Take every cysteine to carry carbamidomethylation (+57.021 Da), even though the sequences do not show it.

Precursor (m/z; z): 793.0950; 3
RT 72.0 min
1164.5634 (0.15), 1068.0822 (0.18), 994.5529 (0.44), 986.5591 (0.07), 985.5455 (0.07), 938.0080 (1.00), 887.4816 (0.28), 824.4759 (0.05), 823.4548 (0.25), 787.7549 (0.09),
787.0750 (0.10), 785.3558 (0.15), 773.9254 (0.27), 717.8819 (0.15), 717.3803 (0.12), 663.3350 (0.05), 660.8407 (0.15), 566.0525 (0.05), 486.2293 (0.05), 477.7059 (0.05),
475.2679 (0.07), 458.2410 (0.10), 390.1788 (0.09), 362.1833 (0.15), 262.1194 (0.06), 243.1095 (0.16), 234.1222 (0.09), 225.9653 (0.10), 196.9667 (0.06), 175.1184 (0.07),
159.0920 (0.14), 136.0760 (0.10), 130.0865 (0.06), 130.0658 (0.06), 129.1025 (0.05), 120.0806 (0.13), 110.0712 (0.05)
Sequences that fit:
#1 GANFLTQVLLRPNASDLTGSFR | 90%
PTMs: none; Molecular formula: C105H169N31O32; Matched intensity: 73%; Cleavages seen: 10 of 21; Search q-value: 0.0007; Stretches of unproven order: G1-N3, P12-F21
Fragment assignments:
120.0806,imm F
175.1184,y1
234.1222,internal NF-CO
243.1095,b3
262.1194,internal NF
362.1833,a4
390.1788,b4
486.2293,b5-NH3
660.8407,y12 2+
717.3803,y13 2+
717.8819,y13 2+ M+1
773.9254,y14 2+
823.4548,y15 2+
887.4816,y16 2+
938.0080,y17 2+
985.5455,y18-H2O 2+
994.5529,y18 2+
1068.0822,y19 2+
1164.5634,y11

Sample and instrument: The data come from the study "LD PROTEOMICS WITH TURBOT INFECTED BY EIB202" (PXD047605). The sample comes from Scophthalmus maximus. Conditions of this sample: material: liver lipid droplets; time: 48 hours post-injection; treatment: PBS injection (control). Proteolytic enzyme: trypsin. Instrument: Q Exactive HF (fragmentation by HCD).